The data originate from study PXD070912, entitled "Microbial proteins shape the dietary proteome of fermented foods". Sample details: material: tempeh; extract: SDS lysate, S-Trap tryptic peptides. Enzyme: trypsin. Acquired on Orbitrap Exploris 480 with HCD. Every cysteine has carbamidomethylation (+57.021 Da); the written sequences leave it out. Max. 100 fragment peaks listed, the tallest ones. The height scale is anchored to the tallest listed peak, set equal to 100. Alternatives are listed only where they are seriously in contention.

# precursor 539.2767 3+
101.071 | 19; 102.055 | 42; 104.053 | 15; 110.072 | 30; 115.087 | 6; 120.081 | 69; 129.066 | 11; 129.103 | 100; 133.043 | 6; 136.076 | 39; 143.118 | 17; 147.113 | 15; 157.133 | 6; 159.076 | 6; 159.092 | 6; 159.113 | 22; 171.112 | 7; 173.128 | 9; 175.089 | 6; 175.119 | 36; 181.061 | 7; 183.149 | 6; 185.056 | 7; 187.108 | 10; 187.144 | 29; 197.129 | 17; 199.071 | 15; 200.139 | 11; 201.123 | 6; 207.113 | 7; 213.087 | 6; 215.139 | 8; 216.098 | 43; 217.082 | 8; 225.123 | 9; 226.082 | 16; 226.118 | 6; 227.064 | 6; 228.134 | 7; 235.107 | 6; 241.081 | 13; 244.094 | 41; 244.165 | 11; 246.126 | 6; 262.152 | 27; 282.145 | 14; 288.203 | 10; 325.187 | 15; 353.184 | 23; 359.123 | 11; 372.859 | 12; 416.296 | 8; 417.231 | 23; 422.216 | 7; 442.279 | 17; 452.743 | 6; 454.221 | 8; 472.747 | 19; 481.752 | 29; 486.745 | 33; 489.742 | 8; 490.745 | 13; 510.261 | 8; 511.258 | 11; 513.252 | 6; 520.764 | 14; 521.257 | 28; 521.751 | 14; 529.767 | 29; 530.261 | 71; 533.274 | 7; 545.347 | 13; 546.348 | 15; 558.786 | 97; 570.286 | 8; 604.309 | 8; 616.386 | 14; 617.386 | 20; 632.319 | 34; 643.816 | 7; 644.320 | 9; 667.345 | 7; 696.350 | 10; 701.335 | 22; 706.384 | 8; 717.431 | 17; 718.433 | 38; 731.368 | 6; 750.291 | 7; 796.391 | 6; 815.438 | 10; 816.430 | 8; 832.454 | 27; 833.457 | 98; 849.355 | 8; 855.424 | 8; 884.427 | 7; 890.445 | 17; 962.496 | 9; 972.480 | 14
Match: [Gln->pyro-Glu]-QIGAFPDAEKAKDSR
Est. probability: 99%
Elemental formula: C70H110N20O24; Monoisotopic mass: 1614.8002 Da; Precursor error: +5.0 ppm; Share of listed intensity explained: 33%; Neutral mass: 1614.808 Da; Order taken from the database: Q1-I2, E9-K10, A11-D13
Matched peaks:
mz,ion
101.07,imm(Q)
102.06,imm(E)
120.08,imm(F)
175.12,y1
197.13,a2
207.11,b2-18
225.12,b2
262.15,y2
282.15,b3
325.19,a4
353.18,b4
417.23,y7^2
452.74,y8^2
510.26,y9^2
520.76,b10^2
533.27,p-18^3
558.79,y10^2
632.32,y11^2
696.35,y13^2
815.44,y7-18
816.43,y7-17
833.46,y7